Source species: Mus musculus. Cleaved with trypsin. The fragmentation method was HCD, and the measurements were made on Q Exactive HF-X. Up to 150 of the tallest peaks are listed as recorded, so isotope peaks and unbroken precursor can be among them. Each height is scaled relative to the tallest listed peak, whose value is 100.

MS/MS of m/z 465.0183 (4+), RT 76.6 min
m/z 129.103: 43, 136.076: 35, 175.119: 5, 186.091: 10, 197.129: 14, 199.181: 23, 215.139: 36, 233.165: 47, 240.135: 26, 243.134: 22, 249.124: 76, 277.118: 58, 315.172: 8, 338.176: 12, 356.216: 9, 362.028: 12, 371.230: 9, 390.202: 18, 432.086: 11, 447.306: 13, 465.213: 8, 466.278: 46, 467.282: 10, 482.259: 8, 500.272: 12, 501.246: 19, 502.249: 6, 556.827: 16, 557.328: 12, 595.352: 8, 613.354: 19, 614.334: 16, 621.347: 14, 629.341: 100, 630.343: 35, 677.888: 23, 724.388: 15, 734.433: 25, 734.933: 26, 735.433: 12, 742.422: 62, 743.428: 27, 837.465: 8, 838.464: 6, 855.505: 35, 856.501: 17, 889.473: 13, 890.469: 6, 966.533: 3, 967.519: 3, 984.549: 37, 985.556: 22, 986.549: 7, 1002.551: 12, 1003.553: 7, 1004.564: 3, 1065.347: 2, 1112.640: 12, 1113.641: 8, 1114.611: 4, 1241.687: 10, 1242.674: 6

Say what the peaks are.
129.103 (y1-H2O), 136.076 (Y immonium), 215.139 (int. EL-CO), 233.165 (a2), 243.134 (int. EL), 249.124 (int. FE-CO), 277.118 (int. FE), 315.172 (y4(2+)), 356.216 (int. ELL), 371.230 (int. LEK), 390.202 (b3), 500.272 (int. LEKE), 556.827 (y8(2+)), 557.328 (y8(2+) M+1), 621.347 (y9(2+)), 629.341 (y4), 630.343 (y4 M+1), 677.888 (y10(2+)), 734.433 (y11(2+)), 734.933 (y11(2+) M+1), 735.433 (y11(2+) M+2), 742.422 (y5), 743.428 (y5 M+1), 855.505 (y6), 966.533 (y7-H2O), 967.519 (y7-NH3), 984.549 (y7), 985.556 (y7 M+1), 1002.551 (b8), 1003.553 (b8 M+1), 1004.564 (b8 M+2), 1112.640 (y8), 1113.641 (y8 M+1), 1241.687 (y9)

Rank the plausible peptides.
LFELLEKEILYYRK
Certainty: 99%
Also possible: none

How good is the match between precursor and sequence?
We calculate m/z 465.0185, so the error is -0.4 ppm.

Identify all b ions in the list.
b3 and b8.

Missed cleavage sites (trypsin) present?
Uncut after K7 and R13; total 2.